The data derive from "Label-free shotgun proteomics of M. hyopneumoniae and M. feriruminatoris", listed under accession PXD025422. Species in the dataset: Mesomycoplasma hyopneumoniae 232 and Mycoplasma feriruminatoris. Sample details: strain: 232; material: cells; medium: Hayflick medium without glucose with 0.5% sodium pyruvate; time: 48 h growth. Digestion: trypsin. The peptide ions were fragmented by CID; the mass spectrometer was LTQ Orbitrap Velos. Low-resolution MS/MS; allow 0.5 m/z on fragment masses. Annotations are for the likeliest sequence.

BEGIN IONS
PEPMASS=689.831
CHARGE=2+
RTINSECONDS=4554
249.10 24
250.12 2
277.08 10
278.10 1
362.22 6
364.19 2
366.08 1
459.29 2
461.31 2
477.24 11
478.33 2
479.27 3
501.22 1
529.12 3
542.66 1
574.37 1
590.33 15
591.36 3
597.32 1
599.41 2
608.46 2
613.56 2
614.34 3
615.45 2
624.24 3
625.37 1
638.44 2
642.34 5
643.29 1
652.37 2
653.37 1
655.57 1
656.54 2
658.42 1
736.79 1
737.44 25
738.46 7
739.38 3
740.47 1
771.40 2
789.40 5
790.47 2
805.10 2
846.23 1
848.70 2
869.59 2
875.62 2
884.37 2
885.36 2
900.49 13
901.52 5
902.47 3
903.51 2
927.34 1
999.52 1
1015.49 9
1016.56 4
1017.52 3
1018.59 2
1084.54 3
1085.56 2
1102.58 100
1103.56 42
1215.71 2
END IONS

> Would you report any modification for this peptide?
The answer is no.

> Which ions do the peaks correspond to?
362.22  y3
477.24  y4
590.33  y5
737.44  y6
900.49  y7
1015.49  y8
1102.58  y9
277.08  b2
364.19  b3
479.27  b4
642.34  b5
789.40  b6
902.47  b7
1017.52  b8
1084.54  y9-18
624.24  b5-18
771.40  b6-18
884.37  b7-18
249.10  a2
614.34  a5
478.33  y4+i
591.36  y5+i
625.37  b5-18+i
643.29  b5+i
738.46  y6+i
790.47  b6+i
901.52  y7+i
903.51  b7+i
1016.56  y8+i
1018.59  b8+i
1103.56  y9+i

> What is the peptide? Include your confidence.
1) YISDYFLDSQK, secure